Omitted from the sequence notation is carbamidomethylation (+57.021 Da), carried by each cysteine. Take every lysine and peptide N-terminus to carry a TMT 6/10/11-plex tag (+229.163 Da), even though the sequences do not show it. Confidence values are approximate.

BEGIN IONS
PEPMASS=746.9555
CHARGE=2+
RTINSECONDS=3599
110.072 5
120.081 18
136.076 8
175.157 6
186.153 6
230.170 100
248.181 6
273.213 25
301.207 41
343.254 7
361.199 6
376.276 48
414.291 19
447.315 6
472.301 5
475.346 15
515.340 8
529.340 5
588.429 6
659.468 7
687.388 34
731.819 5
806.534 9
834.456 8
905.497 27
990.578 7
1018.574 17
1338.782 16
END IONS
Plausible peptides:
  AITGDFALVK, 0.99
Modifications: only the fixed ones; Chemical formula: C64[13C]8H119N13[15N]2O18; Calculated mass: 1491.9067 Da; Precursor mass error: -6.8 ppm; Intensity explained: 83%; Cleavages seen: 8 of 9; Neutral mass: 1491.896 Da
Fragment annotation: 120.081: immonium F, 230.170: whole tag, 273.213: a1+, 301.207: b1+, 376.276: y1+, 414.291: b2+, 475.346: y2+, 515.340: b3+, 588.429: y3+, 659.468: y4+, 687.388: b5+, 806.534: y5+, 834.456: b6+, 905.497: b7+, 990.578: a8+, 1018.574: b8+

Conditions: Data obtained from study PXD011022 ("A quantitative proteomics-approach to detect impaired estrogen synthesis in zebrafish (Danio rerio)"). Biological source: Danio rerio. The sample: material: testis; time: 21 days exposure. The enzyme used for digestion was trypsin. The measurements were made on Q Exactive.